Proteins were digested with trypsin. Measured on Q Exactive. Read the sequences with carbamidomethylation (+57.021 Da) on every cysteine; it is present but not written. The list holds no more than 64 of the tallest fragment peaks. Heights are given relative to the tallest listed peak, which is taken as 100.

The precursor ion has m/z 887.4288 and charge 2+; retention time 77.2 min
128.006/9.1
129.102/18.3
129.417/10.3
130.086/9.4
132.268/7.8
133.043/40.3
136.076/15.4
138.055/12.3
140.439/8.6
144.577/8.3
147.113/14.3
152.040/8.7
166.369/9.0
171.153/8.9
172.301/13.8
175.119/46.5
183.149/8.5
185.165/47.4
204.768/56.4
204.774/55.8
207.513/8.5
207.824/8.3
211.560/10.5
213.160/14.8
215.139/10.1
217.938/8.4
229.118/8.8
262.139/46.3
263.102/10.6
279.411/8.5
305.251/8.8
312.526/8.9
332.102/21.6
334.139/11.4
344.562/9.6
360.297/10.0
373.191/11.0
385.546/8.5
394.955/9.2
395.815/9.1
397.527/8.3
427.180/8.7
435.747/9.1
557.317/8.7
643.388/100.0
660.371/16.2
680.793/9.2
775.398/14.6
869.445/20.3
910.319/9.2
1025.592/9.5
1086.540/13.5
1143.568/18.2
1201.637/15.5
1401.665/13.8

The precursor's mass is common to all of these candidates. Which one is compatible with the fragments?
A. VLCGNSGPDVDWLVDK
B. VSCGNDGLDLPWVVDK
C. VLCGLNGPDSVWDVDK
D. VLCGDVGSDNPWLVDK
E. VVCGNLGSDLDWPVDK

A.

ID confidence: 99%
Assignments: 129.102 (y1-H2O) | 130.086 (y1-NH3) | 133.043 (imm(C(cam))) | 147.113 (y1) | 185.165 (a2) | 213.160 (b2) | 262.139 (y2) | 332.102 (int(CGN)) | 373.191 (b3) | 427.180 (int(PDVD)) | 660.371 (y5) | 775.398 (y6) | 1086.540 (y9) | 1143.568 (y10) | 1401.665 (y13)